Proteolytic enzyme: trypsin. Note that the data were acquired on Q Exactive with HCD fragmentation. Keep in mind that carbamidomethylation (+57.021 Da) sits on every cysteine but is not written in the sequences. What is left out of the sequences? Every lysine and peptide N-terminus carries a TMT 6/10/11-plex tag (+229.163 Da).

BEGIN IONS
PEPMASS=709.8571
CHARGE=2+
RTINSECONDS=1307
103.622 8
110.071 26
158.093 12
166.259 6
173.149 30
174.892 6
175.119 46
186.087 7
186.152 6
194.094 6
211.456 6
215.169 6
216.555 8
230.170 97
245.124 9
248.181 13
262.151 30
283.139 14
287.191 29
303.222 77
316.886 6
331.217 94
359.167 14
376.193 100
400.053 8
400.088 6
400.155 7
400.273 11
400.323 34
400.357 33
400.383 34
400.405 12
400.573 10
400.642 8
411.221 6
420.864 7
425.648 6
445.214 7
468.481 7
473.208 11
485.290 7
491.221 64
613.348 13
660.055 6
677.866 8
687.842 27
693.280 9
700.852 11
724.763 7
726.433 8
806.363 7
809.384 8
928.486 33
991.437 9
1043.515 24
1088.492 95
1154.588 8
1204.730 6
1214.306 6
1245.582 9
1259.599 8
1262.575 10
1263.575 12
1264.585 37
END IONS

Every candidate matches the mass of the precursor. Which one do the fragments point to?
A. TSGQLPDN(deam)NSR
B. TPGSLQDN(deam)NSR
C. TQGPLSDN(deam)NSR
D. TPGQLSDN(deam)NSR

D = TPGQLSDN(deam)NSR. A count of matched b and y ions gives 8 for A, 10 for B, 12 for C and 14 for D.

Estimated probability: 99%
Assigned peaks: 158.093: y1-17, 175.119: y1, 186.087: int GQ, 230.170: intact tag, 245.124: y2-17, 262.151: y2, 283.139: int PGQ, 303.222: a1, 331.217: b1, 359.167: y3-17, 376.193: y3, 400.273: a2, 473.208: y4-18, 485.290: b3, 491.221: y4, 613.348: b4, 693.280: y6, 700.852: precursor-18^2, 726.433: b5, 806.363: y7, 928.486: b7, 991.437: y9, 1043.515: b8, 1088.492: y10